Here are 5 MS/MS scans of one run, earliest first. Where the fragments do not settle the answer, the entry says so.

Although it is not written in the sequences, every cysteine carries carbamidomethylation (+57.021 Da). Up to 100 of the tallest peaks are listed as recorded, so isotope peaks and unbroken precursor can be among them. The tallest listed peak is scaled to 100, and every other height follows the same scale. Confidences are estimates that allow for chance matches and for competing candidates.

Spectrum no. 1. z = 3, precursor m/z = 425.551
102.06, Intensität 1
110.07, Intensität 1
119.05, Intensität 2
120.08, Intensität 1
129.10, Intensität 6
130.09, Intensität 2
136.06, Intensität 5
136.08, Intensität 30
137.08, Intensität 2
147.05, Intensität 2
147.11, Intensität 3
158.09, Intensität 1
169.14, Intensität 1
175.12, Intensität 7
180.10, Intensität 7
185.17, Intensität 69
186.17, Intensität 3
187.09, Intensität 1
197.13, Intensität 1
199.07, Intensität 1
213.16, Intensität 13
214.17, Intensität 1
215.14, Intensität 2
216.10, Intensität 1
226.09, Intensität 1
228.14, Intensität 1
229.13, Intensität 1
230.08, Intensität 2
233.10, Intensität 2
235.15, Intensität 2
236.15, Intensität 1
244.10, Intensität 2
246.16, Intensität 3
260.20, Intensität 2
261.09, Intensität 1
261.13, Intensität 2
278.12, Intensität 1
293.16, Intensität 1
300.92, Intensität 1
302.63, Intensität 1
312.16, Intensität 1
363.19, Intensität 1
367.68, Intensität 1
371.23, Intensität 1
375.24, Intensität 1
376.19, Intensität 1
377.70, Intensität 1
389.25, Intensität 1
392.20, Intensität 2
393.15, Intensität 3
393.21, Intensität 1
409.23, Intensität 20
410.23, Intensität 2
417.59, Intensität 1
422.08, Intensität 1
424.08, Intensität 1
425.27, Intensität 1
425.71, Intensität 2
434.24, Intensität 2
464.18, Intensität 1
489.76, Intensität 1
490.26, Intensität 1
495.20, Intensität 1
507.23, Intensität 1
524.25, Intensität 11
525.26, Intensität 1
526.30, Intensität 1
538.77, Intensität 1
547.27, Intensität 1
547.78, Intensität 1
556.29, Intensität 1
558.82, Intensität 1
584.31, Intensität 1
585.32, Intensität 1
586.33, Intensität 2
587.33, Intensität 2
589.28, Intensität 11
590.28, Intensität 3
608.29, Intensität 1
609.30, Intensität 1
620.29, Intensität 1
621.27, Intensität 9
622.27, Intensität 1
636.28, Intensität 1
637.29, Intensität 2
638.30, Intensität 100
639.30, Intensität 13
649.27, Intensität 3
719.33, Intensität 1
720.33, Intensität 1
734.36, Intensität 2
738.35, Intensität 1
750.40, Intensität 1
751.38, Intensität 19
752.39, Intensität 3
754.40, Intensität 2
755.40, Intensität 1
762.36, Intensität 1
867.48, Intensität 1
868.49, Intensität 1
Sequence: YNEINNHEIK isolated at M+1
Conf.: 0.90
Theoretical neutral mass: 1272.6099 Da
Cleavages seen: 7 of 9
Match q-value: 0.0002
Protein's organism: Carnobacterium maltaromaticum
Ion assignments: 147.11 y1 +K, 260.20 y2 +I, 389.25 y3 +E, 526.30 y4 +H, 754.40 y6 +NN, 377.70 y6^2+, 867.48 y7 +I, 434.24 y7^2+, 278.12 b2 +YN, 129.10 y1-H2O, 130.09 y1-NH3, 371.23 y3-H2O, 312.16 y5-NH3^2+, 489.76 y8-H2O^2+, 547.27 y9-NH3^2+, 261.09 b2-NH3, 102.06 E immonium, 110.07 H immonium, 136.08 Y immonium, 137.08 Y immonium isotope, 490.26 y8-H2O^2+ isotope, 547.78 y9-NH3^2+ isotope, 755.40 y6 isotope, 868.49 y7 isotope

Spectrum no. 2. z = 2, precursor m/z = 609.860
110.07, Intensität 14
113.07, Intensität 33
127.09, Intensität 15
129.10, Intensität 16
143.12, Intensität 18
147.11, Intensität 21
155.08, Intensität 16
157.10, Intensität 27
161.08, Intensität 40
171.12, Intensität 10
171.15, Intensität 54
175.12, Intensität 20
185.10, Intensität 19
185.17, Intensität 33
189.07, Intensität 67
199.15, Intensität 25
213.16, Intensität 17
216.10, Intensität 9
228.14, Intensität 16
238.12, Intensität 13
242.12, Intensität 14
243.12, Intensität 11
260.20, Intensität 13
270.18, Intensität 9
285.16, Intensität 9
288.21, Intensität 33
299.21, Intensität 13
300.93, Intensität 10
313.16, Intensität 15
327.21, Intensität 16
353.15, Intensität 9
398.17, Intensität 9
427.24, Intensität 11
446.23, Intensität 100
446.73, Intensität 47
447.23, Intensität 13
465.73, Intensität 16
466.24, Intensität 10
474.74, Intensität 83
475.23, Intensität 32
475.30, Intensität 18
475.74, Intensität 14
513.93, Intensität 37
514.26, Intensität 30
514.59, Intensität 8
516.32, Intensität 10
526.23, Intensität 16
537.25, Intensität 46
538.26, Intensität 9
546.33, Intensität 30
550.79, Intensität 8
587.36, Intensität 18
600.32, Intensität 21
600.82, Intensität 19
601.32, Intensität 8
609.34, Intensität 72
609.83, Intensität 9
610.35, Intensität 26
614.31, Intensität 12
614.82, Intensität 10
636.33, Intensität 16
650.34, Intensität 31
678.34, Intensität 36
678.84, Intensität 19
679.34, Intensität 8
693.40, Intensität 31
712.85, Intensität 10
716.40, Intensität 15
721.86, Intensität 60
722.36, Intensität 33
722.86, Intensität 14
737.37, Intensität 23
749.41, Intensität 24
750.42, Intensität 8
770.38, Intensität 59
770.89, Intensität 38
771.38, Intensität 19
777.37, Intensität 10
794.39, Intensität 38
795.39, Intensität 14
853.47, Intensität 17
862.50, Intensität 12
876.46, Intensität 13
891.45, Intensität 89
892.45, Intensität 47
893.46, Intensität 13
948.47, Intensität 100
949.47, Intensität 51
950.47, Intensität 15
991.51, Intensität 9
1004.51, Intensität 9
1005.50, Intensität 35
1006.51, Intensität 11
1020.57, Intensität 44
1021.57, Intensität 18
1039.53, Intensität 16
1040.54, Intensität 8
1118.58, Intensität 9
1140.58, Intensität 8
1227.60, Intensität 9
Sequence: VVGTIIVSSSEK
Conf.: 0.90
Theoretical neutral mass: 1217.6867 Da
Cleavages seen: 6 of 11
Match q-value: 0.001
Ion assignments: 147.11 y1 +K, 537.25 y5, 636.33 y6 +V, 749.41 y7 +I, 862.50 y8 +I, 1020.57 y10 +GT, 199.15 b2 +VV, 129.10 y1-H2O, 171.15 a2, 538.26 y5 isotope, 750.42 y7 isotope, 1021.57 y10 isotope

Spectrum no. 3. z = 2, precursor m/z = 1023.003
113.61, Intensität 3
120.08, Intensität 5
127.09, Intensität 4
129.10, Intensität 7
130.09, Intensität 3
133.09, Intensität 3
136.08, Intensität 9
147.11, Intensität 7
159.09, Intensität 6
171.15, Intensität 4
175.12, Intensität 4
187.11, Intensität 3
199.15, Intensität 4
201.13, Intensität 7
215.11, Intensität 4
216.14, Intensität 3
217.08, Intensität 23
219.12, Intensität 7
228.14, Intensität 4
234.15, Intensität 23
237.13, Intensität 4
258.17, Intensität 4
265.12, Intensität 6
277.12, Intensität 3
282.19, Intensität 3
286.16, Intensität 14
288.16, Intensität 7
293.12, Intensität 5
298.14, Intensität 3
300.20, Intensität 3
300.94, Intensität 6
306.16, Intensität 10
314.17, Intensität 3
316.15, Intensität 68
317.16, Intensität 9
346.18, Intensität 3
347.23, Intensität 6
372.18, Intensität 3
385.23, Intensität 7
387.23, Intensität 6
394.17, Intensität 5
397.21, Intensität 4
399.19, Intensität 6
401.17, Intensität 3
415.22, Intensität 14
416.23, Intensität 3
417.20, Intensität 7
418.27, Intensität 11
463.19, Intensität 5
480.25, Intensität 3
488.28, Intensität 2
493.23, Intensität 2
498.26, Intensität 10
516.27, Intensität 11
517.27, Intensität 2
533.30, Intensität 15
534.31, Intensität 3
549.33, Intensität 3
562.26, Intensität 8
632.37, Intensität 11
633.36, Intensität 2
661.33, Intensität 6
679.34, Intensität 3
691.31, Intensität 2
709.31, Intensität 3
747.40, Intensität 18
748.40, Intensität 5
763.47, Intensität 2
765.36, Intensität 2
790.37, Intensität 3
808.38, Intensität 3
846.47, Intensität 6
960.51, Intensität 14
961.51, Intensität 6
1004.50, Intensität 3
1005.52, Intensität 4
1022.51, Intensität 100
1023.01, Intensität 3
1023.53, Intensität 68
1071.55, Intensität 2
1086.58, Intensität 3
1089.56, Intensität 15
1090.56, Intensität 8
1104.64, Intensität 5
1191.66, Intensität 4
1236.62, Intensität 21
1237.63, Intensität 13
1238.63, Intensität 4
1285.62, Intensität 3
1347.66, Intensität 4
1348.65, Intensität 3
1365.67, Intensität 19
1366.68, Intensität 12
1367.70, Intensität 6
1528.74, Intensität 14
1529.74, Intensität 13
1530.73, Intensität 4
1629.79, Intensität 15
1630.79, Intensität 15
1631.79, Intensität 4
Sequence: TDVVTYEFENVDVDAISK isolated at M+1
Conf.: 0.99
Theoretical neutral mass: 2042.9684 Da
Cleavages seen: 16 of 17
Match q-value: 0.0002
Protein's organism: Carnobacterium maltaromaticum
Ion assignments: 147.11 y1 +K, 234.15 y2 +S, 347.23 y3 +I, 418.27 y4 +A, 533.30 y5 +D, 632.37 y6 +V, 747.40 y7 +D, 846.47 y8 +V, 960.51 y9 +N, 1089.56 y10 +E, 1236.62 y11 +F, 1365.67 y12 +E, 1528.74 y13 +Y, 1629.79 y14 +T, 217.08 b2 +TD, 316.15 b3 +V, 415.22 b4 +V, 516.27 b5 +T, 679.34 b6 +Y, 808.38 b7 +E, 129.10 y1-H2O, 130.09 y1-NH3, 216.14 y2-H2O, 1071.55 y10-H2O, 1347.66 y12-H2O, 1348.65 y12-NH3, 298.14 b3-H2O, 397.21 b4-H2O, 498.26 b5-H2O, 661.33 b6-H2O, 790.37 b7-H2O, 288.16 a3, 387.23 a4, 488.28 a5, 1022.51 precursor^2+, 171.15 VV-CO internal, 187.11 DV-CO internal, 199.15 VV internal, 201.13 VT internal, 215.11 DV internal, 237.13 TY-CO internal, 265.12 TY internal, 277.12 EF internal, 282.19 VVT-H2O internal, 293.12 YE internal, 300.20 VVT internal, 314.17 DVV internal, 394.17 TYE internal, 401.17 DVDA internal, 493.23 VTYE internal, 120.08 F immonium, 136.08 Y immonium, 317.16 b3 isotope, 416.23 b4 isotope, 534.31 y5 isotope, 748.40 y7 isotope, 961.51 y9 isotope, 1023.01 precursor^2+ isotope, 1090.56 y10 isotope, 1237.63 y11 isotope, 1238.63 y11 2nd isotope, 1366.68 y12 isotope, 1529.74 y13 isotope, 1530.73 y13 2nd isotope, 1630.79 y14 isotope, 1631.79 y14 2nd isotope

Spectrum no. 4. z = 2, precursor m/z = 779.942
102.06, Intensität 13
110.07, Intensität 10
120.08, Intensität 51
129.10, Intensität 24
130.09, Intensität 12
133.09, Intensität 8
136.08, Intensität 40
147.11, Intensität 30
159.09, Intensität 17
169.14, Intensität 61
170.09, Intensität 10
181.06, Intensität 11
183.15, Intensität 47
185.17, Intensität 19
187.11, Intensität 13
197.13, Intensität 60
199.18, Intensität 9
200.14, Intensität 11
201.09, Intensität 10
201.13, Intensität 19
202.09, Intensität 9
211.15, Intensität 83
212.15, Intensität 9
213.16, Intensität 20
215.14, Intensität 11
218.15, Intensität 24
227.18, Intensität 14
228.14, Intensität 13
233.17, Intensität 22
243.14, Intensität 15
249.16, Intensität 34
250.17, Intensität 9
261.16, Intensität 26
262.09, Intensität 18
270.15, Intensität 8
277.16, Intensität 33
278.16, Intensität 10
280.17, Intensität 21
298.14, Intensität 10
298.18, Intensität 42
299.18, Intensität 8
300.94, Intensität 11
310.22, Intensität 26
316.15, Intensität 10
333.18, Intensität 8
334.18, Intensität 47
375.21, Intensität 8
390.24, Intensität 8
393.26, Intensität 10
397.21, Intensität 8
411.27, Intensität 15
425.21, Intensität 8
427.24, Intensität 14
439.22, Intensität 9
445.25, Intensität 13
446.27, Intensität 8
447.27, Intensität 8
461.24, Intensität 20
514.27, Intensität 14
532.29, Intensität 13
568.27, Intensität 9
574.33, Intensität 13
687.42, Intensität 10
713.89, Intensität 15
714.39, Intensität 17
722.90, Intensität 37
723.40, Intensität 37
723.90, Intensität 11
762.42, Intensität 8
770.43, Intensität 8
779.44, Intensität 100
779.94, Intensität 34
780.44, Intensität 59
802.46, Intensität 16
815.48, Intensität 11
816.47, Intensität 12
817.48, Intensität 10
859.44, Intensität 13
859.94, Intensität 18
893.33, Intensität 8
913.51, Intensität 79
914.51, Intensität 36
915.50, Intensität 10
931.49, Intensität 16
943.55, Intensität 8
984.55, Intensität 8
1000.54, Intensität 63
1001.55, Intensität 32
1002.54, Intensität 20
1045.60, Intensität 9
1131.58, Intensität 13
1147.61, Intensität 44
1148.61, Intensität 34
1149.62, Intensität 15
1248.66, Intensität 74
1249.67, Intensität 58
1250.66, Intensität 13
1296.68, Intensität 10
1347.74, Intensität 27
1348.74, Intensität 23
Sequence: IPVTFSPELLNEAK isolated at M+1
Conf.: 0.99
Theoretical neutral mass: 1556.8450 Da
Cleavages seen: 11 of 13
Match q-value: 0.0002
Protein's organism: Carnobacterium maltaromaticum
Ion assignments: 147.11 y1 +K, 218.15 y2 +A, 461.24 y4 +NE, 574.33 y5 +L, 687.42 y6 +L, 913.51 y8 +PE, 1000.54 y9 +S, 1147.61 y10 +F, 1248.66 y11 +T, 1347.74 y12 +V, 722.90 y13^2+ +P, 211.15 b2 +IP, 310.22 b3 +V, 984.55 b9, 129.10 y1-H2O, 130.09 y1-NH3, 200.14 y2-H2O, 201.13 y2-NH3, 713.89 y13-H2O^2+, 393.26 b4-H2O, 183.15 a2, 770.43 precursor-H2O^2+, 779.44 precursor^2+, 280.17 PVT-H2O internal, 298.18 PVT internal, 445.25 PVTF internal, 532.29 PVTFS internal, 102.06 E immonium, 120.08 F immonium, 212.15 b2 isotope, 299.18 PVT internal isotope, 714.39 y13-H2O^2+ isotope, 723.40 y13^2+ isotope, 723.90 y13^2+ 2nd isotope, 779.94 precursor^2+ isotope, 780.44 precursor^2+ 2nd isotope, 914.51 y8 isotope, 1001.55 y9 isotope, 1148.61 y10 isotope, 1149.62 y10 2nd isotope, 1249.67 y11 isotope, 1250.66 y11 2nd isotope, 1348.74 y12 isotope

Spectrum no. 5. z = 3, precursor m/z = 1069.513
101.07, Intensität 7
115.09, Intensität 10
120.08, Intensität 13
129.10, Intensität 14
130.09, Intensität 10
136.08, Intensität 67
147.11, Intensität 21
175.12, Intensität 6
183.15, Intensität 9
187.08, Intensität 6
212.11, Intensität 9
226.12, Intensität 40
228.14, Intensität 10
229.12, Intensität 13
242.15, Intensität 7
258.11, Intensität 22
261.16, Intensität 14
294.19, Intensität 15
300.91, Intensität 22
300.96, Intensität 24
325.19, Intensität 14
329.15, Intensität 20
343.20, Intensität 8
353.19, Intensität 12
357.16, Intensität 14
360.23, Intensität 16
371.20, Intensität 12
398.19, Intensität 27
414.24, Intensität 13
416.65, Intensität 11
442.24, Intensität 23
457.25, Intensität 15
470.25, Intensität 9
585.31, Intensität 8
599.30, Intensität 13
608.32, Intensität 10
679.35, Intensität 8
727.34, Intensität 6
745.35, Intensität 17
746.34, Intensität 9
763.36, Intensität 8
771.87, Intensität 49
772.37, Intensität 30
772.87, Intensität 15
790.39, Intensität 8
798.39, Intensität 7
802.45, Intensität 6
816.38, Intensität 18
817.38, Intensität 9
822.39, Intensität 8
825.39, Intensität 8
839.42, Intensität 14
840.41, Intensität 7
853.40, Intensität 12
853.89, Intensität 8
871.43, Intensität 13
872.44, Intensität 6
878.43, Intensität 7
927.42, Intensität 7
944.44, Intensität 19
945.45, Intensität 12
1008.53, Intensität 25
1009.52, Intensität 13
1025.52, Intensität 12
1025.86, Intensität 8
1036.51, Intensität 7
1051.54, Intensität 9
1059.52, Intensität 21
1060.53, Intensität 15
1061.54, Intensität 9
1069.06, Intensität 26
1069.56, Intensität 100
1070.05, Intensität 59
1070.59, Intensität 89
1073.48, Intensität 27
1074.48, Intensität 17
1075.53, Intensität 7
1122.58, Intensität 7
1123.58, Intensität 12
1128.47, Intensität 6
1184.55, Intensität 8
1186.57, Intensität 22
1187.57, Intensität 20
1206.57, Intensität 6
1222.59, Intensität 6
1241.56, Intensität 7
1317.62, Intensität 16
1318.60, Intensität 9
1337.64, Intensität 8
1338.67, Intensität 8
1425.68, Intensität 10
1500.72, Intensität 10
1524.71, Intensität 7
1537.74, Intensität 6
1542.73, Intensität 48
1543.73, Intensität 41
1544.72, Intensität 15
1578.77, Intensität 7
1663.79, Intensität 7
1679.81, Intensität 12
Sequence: EGAIAPWNPISSNYYPQMLEQACQYFK isolated at M+1
Conf.: 0.80
Close rivals: EGAIAPWNPISSN[Deamidated]YYPQMLEQACQYFK (prob. 0.20)
Protein's organism: Carnobacterium maltaromaticum
Ion assignments (best match): 147.11 y1 +K, 294.19 y2 +F, 457.25 y3 +Y, 585.31 y4 +Q, 745.35 y5 +C, 816.38 y6 +A, 944.44 y7 +Q, 1073.48 y8 +E, 1186.57 y9 +L, 1317.62 y10 +M, 1542.73 y12 +PQ, 771.87 y12^2+, 853.40 y13^2+ +Y, 187.08 b2 +EG, 258.11 b3 +A, 371.20 b4 +I, 442.24 b5 +A, 839.42 b8 +PWN, 1500.72 b14, 1663.79 b15 +Y, 129.10 y1-H2O, 130.09 y1-NH3, 927.42 y7-NH3, 1524.71 y12-H2O, 763.36 y12-NH3^2+, 353.19 b4-H2O, 822.39 b8-NH3, 343.20 a4, 414.24 a5, 212.11 NP internal, 226.12 PQ internal, 242.15 GAI internal, 325.19 NPI internal, 329.15 EQA internal, 357.16 PQM internal, 398.19 PWN internal, 470.25 PQML internal, 608.32 PWNPI internal, 101.07 Q immonium, 120.08 F immonium, 136.08 Y immonium, 746.34 y5 isotope, 772.37 y12^2+ isotope, 772.87 y12^2+ 2nd isotope, 817.38 y6 isotope, 853.89 y13^2+ isotope, 945.45 y7 isotope, 1074.48 y8 isotope, 1187.57 y9 isotope, 1543.73 y12 isotope

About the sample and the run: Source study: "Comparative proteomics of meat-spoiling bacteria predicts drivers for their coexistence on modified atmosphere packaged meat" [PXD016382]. Sample conditions: material: bacterial cells; medium: meat simulation medium; time: exponential growth phase. Enzymatic digestion was performed using trypsin. Instrument used: Q Exactive HF-X. Fragmentation used: HCD.